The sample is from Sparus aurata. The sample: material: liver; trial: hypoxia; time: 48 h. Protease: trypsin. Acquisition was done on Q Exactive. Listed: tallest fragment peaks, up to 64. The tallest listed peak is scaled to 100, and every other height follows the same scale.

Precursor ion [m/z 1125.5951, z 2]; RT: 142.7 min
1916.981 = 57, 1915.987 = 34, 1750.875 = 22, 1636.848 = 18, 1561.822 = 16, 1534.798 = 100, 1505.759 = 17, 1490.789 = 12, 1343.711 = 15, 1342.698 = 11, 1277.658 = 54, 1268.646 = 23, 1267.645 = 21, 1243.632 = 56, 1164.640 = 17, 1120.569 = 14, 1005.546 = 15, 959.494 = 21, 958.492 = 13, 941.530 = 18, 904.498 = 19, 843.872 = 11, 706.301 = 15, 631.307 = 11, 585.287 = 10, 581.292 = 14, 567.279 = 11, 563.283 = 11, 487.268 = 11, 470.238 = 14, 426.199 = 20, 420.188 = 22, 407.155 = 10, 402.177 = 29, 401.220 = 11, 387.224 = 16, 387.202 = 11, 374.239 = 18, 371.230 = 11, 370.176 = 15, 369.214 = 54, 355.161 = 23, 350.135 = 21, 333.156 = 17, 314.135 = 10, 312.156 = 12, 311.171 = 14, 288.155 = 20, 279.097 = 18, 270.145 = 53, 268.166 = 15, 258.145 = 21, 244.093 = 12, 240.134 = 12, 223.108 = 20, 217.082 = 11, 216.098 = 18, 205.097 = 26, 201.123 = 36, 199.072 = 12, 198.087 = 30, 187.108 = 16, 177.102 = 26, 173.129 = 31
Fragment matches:
904.498,y8
1005.546,y9 +T
1120.569,y10 +D
1267.645,y11 +F
1534.798,y14 +PGI
1750.875,y16 +DT
201.123,b2 +TV
288.155,b3 +S
387.224,b4 +V
371.230,y3-H2O
270.145,b3-H2O
369.214,b4-H2O
173.129,a2
268.166,int. PGI
314.135,int. DTP
631.307,int. PGIFDT
1268.646,y11 iso1
Possible identities:
- TVSVIDTPGIFDTSITDVELK [0.90]
Mods: none | Theoretical neutral mass: 2249.1679 Da | Matched intensity: 34% | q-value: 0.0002 | Source protein: Zgc:171452 (A0A671YRD9) | Location: 66-86 | Measured neutral mass: 2249.176 Da